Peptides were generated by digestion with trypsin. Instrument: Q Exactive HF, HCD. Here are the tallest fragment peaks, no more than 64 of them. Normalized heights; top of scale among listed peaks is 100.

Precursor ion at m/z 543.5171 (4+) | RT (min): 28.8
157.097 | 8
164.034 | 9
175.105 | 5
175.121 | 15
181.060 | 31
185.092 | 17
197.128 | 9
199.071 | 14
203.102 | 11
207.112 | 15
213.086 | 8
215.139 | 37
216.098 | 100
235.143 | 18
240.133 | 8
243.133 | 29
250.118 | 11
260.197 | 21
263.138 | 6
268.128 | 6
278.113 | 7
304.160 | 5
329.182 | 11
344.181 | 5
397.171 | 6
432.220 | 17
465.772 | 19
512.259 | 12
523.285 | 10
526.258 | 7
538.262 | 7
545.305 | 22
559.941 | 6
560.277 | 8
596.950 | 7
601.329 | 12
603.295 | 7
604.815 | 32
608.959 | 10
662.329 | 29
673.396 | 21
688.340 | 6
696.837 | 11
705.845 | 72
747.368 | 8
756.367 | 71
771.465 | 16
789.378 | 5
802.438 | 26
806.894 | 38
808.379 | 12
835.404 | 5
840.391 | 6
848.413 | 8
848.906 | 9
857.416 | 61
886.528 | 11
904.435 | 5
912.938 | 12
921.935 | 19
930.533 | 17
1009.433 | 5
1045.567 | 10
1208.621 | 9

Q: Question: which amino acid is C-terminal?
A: R, arginine.

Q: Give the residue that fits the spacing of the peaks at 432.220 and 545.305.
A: The gap is 113.085, which matches leucine or isoleucine (L/I), residue mass 113.084.

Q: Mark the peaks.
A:
* 216.098 = b2
* 705.845 = y11^2
* 756.367 = y12^2
* 857.416 = y14^2
* 806.894 = y13^2
* 215.139 = int. IE-CO
* 604.815 = y9^2
* 662.329 = y10^2
* 243.133 = int. IE
* 802.438 = y6
* 545.305 = y4
* 673.396 = y5
* 921.935 = y15^2
* 465.772 = y7^2
* 432.220 = y3
* 185.092 = int. TT-H2O
* 930.533 = y7
* 175.121 = y1
* 199.071 = b2-NH3
* 912.938 = y15-H2O^2
* 203.102 = int. TT
* 329.182 = b3
* 696.837 = y11-H2O^2
* 1045.567 = y8
* 523.285 = y8^2
* 848.906 = y14-NH3^2
* 1208.621 = y9
* 747.368 = y12-H2O^2
* 538.262 = y13^3
* 344.181 = int. IET
* 304.160 = y2
* 175.105 = int. TT-CO

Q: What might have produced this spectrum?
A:
* SQIETTTSDYDKEKLQER (99%)